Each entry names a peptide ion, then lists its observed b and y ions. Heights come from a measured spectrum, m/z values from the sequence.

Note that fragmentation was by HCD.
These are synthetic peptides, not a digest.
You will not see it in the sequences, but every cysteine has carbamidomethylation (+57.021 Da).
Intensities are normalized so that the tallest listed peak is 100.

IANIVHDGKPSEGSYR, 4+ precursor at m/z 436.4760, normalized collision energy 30
175.119|16 y1,
185.128|15 b2,
299.171|27 b3,
338.182|4 y2,
398.185|36 y7(2+),
411.527|34 y11(3+),
444.549|29 y12(3+),
482.236|29 y4,
482.244|29 y13(3+),
490.743|11 y9(2+),
520.258|25 y14(3+),
543.938|64 y15(3+),
548.257|18 y10(2+),
611.278|16 y5,
616.786|100 y11(2+),
631.330|7 b12(2+),
666.321|53 y12(2+),
698.310|22 y6,
722.863|12 y13(2+),
795.363|65 y7,
980.480|11 y9,
1095.506|11 y10

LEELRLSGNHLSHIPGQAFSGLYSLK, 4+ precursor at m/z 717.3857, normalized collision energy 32
147.113|42 y1,
243.134|22 b2,
260.197|13 y2,
347.229|21 y3,
457.753|11 y8(2+),
496.264|11 b13(3+),
510.292|24 y4,
575.304|35 b10(2+),
585.316|19 b16(3+),
619.000|47 y17(3+),
623.376|13 y5,
628.003|53 b17(3+),
631.846|16 b11(2+),
634.338|64 y12(2+),
651.682|27 b18(3+),
675.362|39 b12(2+),
680.398|50 y6,
690.880|8 y13(2+),
743.892|100 b13(2+),
759.409|8 y14(2+),
767.430|97 y7,
800.434|87 b14(2+),
832.455|15 y23(3+),
875.470|14 y24(3+),
877.471|23 b16(2+),
898.499|14 b8,
914.498|60 y8,
927.997|13 y17(2+),
941.500|25 b17(2+),
977.019|22 b18(2+),
985.535|41 y9,
1012.542|11 b9,
1170.615|14 y11,
1262.685|13 b11,
1267.668|16 y12,
1349.717|10 b12

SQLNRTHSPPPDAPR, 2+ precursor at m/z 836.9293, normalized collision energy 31
175.119|1 y1,
216.098|1 b2,
272.172|1 y2,
343.209|15 y3,
599.326|1 b5,
665.829|1 b12(2+),
700.374|1 b6,
749.394|2 y7,
749.873|1 b14(2+),
837.433|100 b7,
924.465|2 b8,
973.485|1 y9,
1074.533|1 y10,
1330.650|9 b12,
1401.687|1 b13

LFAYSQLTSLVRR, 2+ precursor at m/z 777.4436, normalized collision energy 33
175.119|89 y1,
261.160|100 b2,
331.220|6 y2,
332.197|82 b3,
366.230|6 y6(2+),
422.772|5 y7(2+),
495.260|6 b4,
530.317|8 y9(2+),
611.849|27 y10(2+),
630.405|6 y5,
647.367|48 y11(2+),
710.351|6 b6,
720.902|45 y12(2+),
731.452|21 y6,
823.435|7 b7,
844.536|15 y7,
1059.627|29 y9,
1222.690|12 y10,
1223.667|5 b11,
1293.727|7 y11,
1379.768|34 b12

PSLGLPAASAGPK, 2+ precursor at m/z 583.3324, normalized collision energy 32
147.113|1 y1,
185.092|17 b2,
244.166|2 y2,
298.176|5 b3,
301.187|7 y3,
349.695|5 y8(2+),
355.198|19 b4,
372.224|4 y4,
406.237|1 y9(2+),
459.256|5 y5,
468.282|7 b5,
530.293|4 y6,
565.334|1 b6,
601.330|3 y7,
698.383|100 y8,
811.467|7 y9,
868.489|27 y10,
981.573|16 y11,
1068.605|17 y12

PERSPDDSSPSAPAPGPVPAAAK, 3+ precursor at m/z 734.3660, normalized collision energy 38
147.113|9 y1,
218.150|8 y2,
227.103|4 b2,
289.187|6 y3,
327.203|6 y7(2+),
360.224|4 y4,
383.204|8 b3,
399.175|11 b7(2+),
404.240|53 y9(2+),
439.758|3 y10(2+),
442.691|7 b8(2+),
457.277|94 y5,
470.236|5 b4,
486.207|11 b9(2+),
534.733|4 b10(2+),
556.345|4 y6,
578.249|4 b11(2+),
653.398|17 y7,
682.315|16 b6,
710.420|27 y8,
797.342|41 b7,
807.472|100 y9,
878.509|10 y10,
884.374|11 b8,
971.406|34 b9,
975.562|38 y11,
1155.491|7 b11,
1226.528|19 b12,
1394.618|5 b14

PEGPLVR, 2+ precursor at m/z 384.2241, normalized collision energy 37
175.119|55 y1,
227.103|15 b2,
242.666|3 y4(2+),
274.187|9 y2,
284.124|14 b3,
381.177|1 b4,
387.271|7 y3,
484.324|15 y4,
494.261|1 b5,
541.346|100 y5,
670.388|60 y6

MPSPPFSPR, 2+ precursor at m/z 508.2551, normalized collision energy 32
229.101|8 b2,
253.640|1 y4(2+),
272.172|2 y2,
302.166|11 y5(2+),
316.133|16 b3,
350.692|100 y6(2+),
359.204|2 y3,
394.208|3 y7(2+),
413.185|1 b4,
442.735|13 y8(2+),
506.272|6 y4,
603.325|36 y5,
657.307|1 b6,
700.378|37 y6,
744.339|1 b7,
787.410|32 y7,
884.462|22 y8

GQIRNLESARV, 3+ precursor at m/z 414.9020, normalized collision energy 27
118.086|7 y1,
186.087|21 b2,
216.632|2 y4(2+),
274.187|2 y2,
285.161|1 b5(2+),
299.171|1 b3,
341.703|3 b6(2+),
345.224|9 y3,
432.257|80 y4,
455.272|3 b4,
472.767|22 y8(2+),
529.309|100 y9(2+),
561.299|34 y5,
569.315|17 b5,
674.383|2 y6,
682.399|12 b6,
788.426|3 y7,
811.442|2 b7

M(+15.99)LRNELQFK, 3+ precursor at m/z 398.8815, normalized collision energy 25
147.113|60 y1,
209.118|4 b3(2+),
211.624|4 y3(2+),
261.127|3 b2,
266.139|6 b4(2+),
268.166|7 y4(2+),
294.181|85 y2,
330.660|40 b5(2+),
332.687|7 y5(2+),
387.202|14 b6(2+),
389.708|1 y6(2+),
417.228|6 b3,
422.240|89 y3,
451.232|3 b7(2+),
467.759|99 y7(2+),
524.301|100 y8(2+),
531.271|19 b4,
535.324|67 y4,
660.313|60 b5,
664.366|10 y5,
773.397|9 b6,
778.409|7 y6,
901.456|5 b7

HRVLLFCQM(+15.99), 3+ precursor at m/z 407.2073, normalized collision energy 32
147.587|5 b2(2+),
166.053|57 y1,
197.121|9 b3(2+),
253.664|31 b4(2+),
294.167|13 b2,
310.206|46 b5(2+),
383.740|37 b6(2+),
393.236|14 b3,
463.755|10 b7(2+),
506.320|48 b4,
619.404|100 b5,
766.472|55 b6

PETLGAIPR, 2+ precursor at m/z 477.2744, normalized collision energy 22
175.119|1 y1,
227.103|63 b2,
272.172|15 y2,
313.703|1 y6(2+),
328.150|30 b3,
364.227|1 y7(2+),
385.256|9 y3,
441.234|17 b4,
456.293|12 y4,
498.256|2 b5,
513.314|69 y5,
569.293|6 b6,
626.398|27 y6,
682.377|6 b7,
727.446|100 y7,
856.489|21 y8

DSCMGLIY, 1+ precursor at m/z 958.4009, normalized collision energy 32
182.081|5 y1,
203.066|8 b2,
295.165|16 y2,
363.097|59 b3,
494.137|8 b4,
551.159|100 b5,
664.243|41 b6,
777.327|5 b7